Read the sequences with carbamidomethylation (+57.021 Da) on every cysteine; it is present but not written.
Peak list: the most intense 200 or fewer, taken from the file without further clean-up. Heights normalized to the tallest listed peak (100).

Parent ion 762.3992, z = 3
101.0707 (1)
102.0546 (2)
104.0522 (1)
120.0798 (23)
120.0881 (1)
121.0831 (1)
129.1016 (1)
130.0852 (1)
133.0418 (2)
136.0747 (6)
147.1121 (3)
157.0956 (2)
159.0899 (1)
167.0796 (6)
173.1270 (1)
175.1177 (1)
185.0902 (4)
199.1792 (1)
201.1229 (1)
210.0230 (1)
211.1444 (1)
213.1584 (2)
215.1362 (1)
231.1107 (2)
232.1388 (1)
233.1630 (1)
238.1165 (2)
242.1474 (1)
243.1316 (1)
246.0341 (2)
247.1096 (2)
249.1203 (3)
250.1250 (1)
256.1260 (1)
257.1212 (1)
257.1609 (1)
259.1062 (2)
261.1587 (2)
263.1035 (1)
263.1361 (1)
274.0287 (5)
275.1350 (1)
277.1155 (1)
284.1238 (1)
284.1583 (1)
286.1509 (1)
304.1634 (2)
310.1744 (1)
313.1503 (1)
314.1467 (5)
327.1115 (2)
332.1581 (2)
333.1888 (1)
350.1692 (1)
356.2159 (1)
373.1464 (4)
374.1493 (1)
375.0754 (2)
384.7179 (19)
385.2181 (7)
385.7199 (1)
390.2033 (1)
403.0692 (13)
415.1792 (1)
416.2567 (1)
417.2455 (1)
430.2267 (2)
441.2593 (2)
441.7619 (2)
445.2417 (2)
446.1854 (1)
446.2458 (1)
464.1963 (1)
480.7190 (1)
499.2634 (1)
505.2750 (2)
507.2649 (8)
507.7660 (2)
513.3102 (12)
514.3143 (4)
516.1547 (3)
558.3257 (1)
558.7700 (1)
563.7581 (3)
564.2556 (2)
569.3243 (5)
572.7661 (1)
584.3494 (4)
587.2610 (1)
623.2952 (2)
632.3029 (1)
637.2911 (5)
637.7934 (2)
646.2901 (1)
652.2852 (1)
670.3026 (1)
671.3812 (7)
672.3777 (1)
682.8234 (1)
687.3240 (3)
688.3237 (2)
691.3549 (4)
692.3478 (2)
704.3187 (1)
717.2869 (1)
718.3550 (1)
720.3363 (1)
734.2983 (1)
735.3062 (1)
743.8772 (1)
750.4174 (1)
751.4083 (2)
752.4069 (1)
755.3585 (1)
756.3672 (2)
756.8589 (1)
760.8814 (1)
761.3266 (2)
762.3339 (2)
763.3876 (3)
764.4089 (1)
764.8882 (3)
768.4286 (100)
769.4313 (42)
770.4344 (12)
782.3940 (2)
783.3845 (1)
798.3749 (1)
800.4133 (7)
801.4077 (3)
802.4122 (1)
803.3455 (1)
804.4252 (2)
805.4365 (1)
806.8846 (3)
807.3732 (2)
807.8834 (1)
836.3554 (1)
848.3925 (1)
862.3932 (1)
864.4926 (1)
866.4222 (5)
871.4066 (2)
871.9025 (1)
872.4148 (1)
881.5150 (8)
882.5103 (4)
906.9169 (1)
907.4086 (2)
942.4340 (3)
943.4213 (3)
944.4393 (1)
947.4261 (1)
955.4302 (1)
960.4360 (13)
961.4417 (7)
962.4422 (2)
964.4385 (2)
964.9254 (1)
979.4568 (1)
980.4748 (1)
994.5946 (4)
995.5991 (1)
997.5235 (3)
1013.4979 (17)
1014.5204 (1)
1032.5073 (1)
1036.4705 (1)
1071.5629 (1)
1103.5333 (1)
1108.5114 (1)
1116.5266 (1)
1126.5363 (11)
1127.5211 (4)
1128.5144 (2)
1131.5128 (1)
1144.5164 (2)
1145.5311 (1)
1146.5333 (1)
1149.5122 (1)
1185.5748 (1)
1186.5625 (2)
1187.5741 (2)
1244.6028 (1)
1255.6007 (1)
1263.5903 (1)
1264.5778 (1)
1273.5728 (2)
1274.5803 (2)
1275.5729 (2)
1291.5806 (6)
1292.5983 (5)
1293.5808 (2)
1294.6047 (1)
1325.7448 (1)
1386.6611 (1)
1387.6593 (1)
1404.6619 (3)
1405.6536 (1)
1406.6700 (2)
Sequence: TSLQQELCPSFLLPSAPALGR
Confidence: 0.99
Calculated mass: 2284.1886 Da
Error: -5.6 ppm
Bond coverage: 14 of 20
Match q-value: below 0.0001
From protein: Choline transporter-like protein 4 (SLC44A4, Q53GD3)
Organism: Homo sapiens
Measured neutral mass: 2284.176 Da
Specificity: one end was not made by the enzyme
Order taken from the database: T1-Q4, Q5-E6, P9-S10, A18-L19
Labelled peaks: 101.07 -> imm(Q) | 102.05 -> imm(E) | 120.08 -> imm(F) | 121.08 -> imm(F) isotope | 133.04 -> imm(C(cam)) | 157.10 -> int(PS-CO) | 167.08 -> int(PS-H2O) | 173.13 -> int(SL-CO) | 175.12 -> y1 | 185.09 -> int(PS) | 201.12 -> int(SL) | 215.14 -> int(EL-CO) | 232.14 -> y2 | 233.16 -> int(FL-CO) | 238.12 -> int(PSA-H2O) | 242.15 -> int(LQ) | 243.13 -> int(EL) | 256.13 -> int(PSA) | 257.12 -> int(QQ) | 257.16 -> y5²⁺ | 261.16 -> int(FL) | 284.16 -> b3-H2O | 314.15 -> int(PSF-H2O) | 332.16 -> int(PSF) | 384.72 -> y8²⁺ | 385.22 -> y8²⁺ isotope | 385.72 -> y8²⁺ 2nd isotope | 416.26 -> y4 | 430.23 -> b4 | 441.26 -> y9²⁺ | 441.76 -> y9²⁺ isotope | 445.24 -> int(PSFL) | 446.25 -> int(PSFL) isotope | 513.31 -> y5 | 514.31 -> y5 isotope | 558.33 -> int(PSFLL) | 584.35 -> y6 | 670.30 -> b6-NH3 | 671.38 -> y7 | 687.32 -> b6 | 688.32 -> b6 isotope | 750.42 -> y8-H2O | 751.41 -> y8-NH3 | 752.41 -> y8-NH3 isotope | 768.43 -> y8 | 769.43 -> y8 isotope | 770.43 -> y8 2nd isotope | 782.39 -> b7-H2O | 783.38 -> b7-NH3 | 800.41 -> b7 | 864.49 -> y9-NH3 | 881.52 -> y9 | 942.43 -> b8-H2O | 943.42 -> b8-NH3 | 960.44 -> b8 | 961.44 -> b8 isotope | 962.44 -> b8 2nd isotope | 994.59 -> y10 | 995.60 -> y10 isotope | 1116.53 -> a10 | 1144.52 -> b10 | 1263.59 -> a11 | 1273.57 -> b11-H2O | 1274.58 -> b11-H2O isotope | 1275.57 -> b11-H2O 2nd isotope | 1291.58 -> b11 | 1325.74 -> y13 | 1386.66 -> b12-H2O | 1387.66 -> b12-NH3 | 1404.66 -> b12 | 1405.65 -> b12 isotope

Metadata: The sample analysed here came from Homo sapiens. Global proteomics of tracheal aspirate and plasma from intubated extremely premature infants with lung injury, to find the composition and origin of lung fluid proteins and candidate biomarkers of later respiratory outcome. This deposit contains tracheal aspirate and plasma runs from different infants. Experimental condition: material: tracheal aspirate; clinical group: intubated premature infant with lung injury. The peptides come from proteins digested with trypsin. Instrument: Q Exactive, HCD.